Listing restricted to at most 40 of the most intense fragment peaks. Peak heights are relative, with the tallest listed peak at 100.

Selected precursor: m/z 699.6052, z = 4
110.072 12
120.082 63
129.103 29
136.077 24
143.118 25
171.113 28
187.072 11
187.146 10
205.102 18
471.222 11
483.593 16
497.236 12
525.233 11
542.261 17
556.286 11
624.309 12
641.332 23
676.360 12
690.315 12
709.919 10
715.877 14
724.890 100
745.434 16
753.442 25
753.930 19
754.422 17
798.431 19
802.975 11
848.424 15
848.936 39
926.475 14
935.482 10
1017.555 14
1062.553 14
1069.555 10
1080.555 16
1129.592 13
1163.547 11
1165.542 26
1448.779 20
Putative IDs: {"ASHTAQNAFISVFYEPIYSHKEQK": "60%"}
Neutral mass: 2794.392 Da
Fragment matches:
110.072 12 imm H
120.082 63 imm F
129.103 29 y1-H2O
136.077 24 imm Y
143.118 25 ?
171.113 28 ?
187.072 11 ?
187.146 10 ?
205.102 18 ?
471.222 11 ?
483.593 16 ?
497.236 12 ?
525.233 11 ?
542.261 17 ?
556.286 11 ?
624.309 12 ?
641.332 23 ?
676.360 12 ?
690.315 12 ?
709.919 10 ?
715.877 14 ?
724.890 100 ?
745.434 16 ?
753.442 25 ?
753.930 19 ?
754.422 17 ?
798.431 19 ?
802.975 11 ?
848.424 15 ?
848.936 39 ?
926.475 14 ?
935.482 10 ?
1017.555 14 ?
1062.553 14 ?
1069.555 10 ?
1080.555 16 ?
1129.592 13 y9
1163.547 11 ?
1165.542 26 ?
1448.779 20 ?

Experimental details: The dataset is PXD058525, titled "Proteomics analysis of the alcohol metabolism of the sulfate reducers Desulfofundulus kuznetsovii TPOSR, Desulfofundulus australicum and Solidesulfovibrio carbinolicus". The sample: material: cells; genotype: wild type; treatment: electron donor: methanol; dose: 20 mM; medium: sulfate basal medium with cobalt and vitamin B12; time: mid-exponential phase. The enzyme used for digestion was trypsin. Mass spectrometer: Orbitrap Exploris 480. Fragmentation method: HCD.